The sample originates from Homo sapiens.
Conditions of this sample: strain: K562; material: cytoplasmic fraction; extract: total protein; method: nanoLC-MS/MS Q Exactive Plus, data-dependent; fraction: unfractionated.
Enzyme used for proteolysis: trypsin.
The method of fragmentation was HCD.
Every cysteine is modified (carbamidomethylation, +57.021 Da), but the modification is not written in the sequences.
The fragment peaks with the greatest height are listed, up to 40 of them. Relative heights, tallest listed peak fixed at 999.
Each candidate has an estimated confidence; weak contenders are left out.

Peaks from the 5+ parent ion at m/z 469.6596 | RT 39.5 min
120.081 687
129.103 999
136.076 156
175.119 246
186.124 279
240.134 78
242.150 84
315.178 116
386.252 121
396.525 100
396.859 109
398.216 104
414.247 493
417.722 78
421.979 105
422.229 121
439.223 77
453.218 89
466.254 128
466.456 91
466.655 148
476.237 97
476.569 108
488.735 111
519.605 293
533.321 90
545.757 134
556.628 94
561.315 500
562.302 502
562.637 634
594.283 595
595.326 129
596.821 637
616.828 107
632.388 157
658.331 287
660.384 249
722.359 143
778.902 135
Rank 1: RASVFVKLQKPNAAIRDCDR - 99%
Mods: only the fixed ones | Monoisotopic mass: 2343.2594 Da | Precursor error: +1.0 ppm | Share of listed intensity explained: 68% | Backbone bonds with an ion: 12 of 19 | Measured neutral mass: 2343.262 Da | Order not fixed by the main ion series: R1-S3, A14-D19
Assigned peaks:
- immonium F, 120.081
- y1, 175.119
- internal LQ, 242.150
- b3, 315.178
- a4, 386.252
- y10+++, 396.525
- y10+++ M+1, 396.859
- b4, 414.247
- y11+++, 439.223
- y7++, 453.218
- precursor-NH3^5, 466.254
- precursor-NH3^5 M+1, 466.456
- precursor-NH3^5 M+2, 466.655
- y8++, 488.735
- y13+++, 519.605
- a5, 533.321
- y9++, 545.757
- b5, 561.315
- y14+++, 562.302
- y14+++ M+1, 562.637
- y10++, 594.283
- y15+++, 595.326
- a6, 632.388
- y11++, 658.331
- b6, 660.384
- y12++, 722.359
- y13++, 778.902